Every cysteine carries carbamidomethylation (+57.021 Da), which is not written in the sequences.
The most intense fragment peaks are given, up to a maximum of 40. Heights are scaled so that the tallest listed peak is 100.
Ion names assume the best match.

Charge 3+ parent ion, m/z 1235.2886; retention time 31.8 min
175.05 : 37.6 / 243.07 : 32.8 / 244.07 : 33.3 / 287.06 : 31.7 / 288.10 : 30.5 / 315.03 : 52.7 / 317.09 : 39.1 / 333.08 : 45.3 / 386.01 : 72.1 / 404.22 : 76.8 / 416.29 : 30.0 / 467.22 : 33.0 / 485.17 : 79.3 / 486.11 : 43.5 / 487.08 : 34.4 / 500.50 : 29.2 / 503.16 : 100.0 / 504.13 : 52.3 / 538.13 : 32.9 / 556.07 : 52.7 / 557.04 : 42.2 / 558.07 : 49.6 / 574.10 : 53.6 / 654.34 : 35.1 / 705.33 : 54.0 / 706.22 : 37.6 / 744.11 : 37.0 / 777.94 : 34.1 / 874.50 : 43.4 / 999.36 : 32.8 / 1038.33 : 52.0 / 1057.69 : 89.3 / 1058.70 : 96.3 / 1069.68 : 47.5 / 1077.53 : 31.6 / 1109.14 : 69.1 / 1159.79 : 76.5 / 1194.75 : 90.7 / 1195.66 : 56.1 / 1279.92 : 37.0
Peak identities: y4 (503.16); y6 +SD (705.33); y22^2+ (1194.75); y24^2+ +GL (1279.92); y30^3+ (1038.33); b4 (333.08); b5 +A (404.22); b3-H2O (244.07); b24-H2O^2+ (1077.53); y1 or b2 (175.05)
Likeliest peptide: SSSAASTPTATLAGLATTPTAVVDLNDDEKISDLTNR [0.90]
Modified residues: none
Elemental formula: C154H259N43O62
Monoisotopic mass: 3702.8436 Da
Error: +0.1 ppm
Intensity explained: 28%
Bonds covered: 7 of 36
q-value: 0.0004
Taxon: Drosophila melanogaster
Order not shown by the fragments: S1-A4, S6-T7, P8-A13, G14-L15, A16-I31, S32-D33, L34-R37

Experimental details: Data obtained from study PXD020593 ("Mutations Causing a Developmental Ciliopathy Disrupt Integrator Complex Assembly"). Organisms in this study: Drosophila melanogaster and Homo sapiens. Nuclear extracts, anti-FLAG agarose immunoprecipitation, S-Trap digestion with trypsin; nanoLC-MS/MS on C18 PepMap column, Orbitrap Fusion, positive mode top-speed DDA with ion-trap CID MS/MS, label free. Sample conditions: strain: S2. Proteins were digested with trypsin. Run on Orbitrap Fusion. Fragment masses are of low resolution, good to about 0.5 m/z.